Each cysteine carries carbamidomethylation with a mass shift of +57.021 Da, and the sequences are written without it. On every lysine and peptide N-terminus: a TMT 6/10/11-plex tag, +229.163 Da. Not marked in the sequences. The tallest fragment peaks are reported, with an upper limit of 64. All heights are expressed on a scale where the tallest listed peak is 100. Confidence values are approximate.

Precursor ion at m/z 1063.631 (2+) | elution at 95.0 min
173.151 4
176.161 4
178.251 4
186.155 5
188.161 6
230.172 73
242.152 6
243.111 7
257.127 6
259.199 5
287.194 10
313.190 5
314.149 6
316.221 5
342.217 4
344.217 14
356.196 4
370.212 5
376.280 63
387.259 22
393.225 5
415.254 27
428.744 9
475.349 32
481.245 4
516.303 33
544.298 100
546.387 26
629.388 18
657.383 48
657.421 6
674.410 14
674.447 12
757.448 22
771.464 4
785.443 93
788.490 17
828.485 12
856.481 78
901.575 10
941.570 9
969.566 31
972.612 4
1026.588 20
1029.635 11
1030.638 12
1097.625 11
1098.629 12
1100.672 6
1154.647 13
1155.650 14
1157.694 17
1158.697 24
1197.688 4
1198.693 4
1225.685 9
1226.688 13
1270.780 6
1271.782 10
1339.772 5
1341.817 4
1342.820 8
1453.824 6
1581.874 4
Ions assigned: y_1 +K at 376.28, y_2 +V at 475.35, y_3 +A at 546.39, y_4 +Q at 674.45, y_5 +N at 788.49, y_6 +L at 901.58, y_7 +A at 972.61, y_8 +G at 1029.64, y_9 +A at 1100.67, y_10 +G at 1157.69, y_11 +I at 1270.78, y_12 +A at 1341.82, b_1 +G at 287.19, b_2 +G at 344.22, b_3 +A at 415.25, b_4 +E at 544.30, b_5 +L at 657.38, b_6 +Q at 785.44, b_7 +A at 856.48, b_8 +I at 969.57, b_9 +G at 1026.59, b_10 +A at 1097.63, b_11 +G at 1154.65, b_12 +A at 1225.69, y_4-NH3 at 657.42, y_5-NH3 at 771.46, a_1 at 259.20, a_2 at 316.22, a_3 at 387.26, a_4 at 516.30, a_5 at 629.39, a_6 at 757.45, a_7 at 828.49, a_8 at 941.57, a_12 at 1197.69, int(LQ) at 242.15, int(NQ) at 243.11, int(GAGA) at 257.13, int(LQA) at 313.19, int(NQA) at 314.15, int(LNQ) at 356.20, int(QAIG) at 370.21, intact tag at 230.17, y_8 iso1 at 1030.64, b_10 iso1 at 1098.63, b_11 iso1 at 1155.65, y_10 iso1 at 1158.70, a_12 iso1 at 1198.69, b_12 iso1 at 1226.69
Potential peptides:
1. GGAELQAIGAGALNQAVK (0.99)
Formula: C87[13C]8H162N24[15N]2O28 | Matched intensity: 91% | Bonds covered: 17 of 17 | Protein match: Stage V sporulation protein S (Dhaf_3101, B8G063) | Residues: 27-44 | Species: Desulfitobacterium hafniense

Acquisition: Biological source: Desulfitobacterium hafniense DCB-2. The sample: strain: DCB-2; material: cells; extract: OFF-Gel peptide fraction; fraction: 07. The peptides result from digestion with trypsin. Data were collected with HCD fragmentation on Orbitrap Fusion Lumos.